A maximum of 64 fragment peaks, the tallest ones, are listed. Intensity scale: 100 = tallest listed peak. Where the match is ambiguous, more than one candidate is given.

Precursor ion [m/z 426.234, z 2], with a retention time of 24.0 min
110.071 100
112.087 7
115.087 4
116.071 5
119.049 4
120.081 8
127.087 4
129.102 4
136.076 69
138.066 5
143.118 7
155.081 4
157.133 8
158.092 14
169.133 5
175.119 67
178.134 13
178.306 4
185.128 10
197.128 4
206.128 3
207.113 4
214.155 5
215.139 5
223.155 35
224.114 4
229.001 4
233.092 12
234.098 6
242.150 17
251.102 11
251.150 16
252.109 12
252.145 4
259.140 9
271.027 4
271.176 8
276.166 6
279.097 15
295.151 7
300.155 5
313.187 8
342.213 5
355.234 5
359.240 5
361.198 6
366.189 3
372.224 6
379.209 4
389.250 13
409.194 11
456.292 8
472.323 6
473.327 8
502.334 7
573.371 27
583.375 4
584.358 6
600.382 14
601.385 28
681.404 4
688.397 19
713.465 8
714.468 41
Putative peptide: YDAILTR, firm, 99%
Modifications: none | Formula: C38H62N10O12 | Matched intensity: 35% | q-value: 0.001 | From protein: Uncharacterized protein (O3P69_006015, A0AAW0U7Z2) | Residues: 122-128 | Observed mass: 850.453 Da | Stretches of unproven order: none
Peak identities: 112.087 imm(R-NH3), 136.076 imm(Y), 158.092 y1-NH3, 175.119 y1, 251.102 a2, 259.140 y2-NH3, 276.166 y2, 279.097 b2, 300.155 int DAI, 372.224 y3-NH3, 389.250 y3, 502.334 y4, 573.371 y5, 688.397 y6

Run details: Organism of origin: Scylla paramamosain. Cleaved with trypsin. Acquisition: HCD on Orbitrap Fusion Lumos.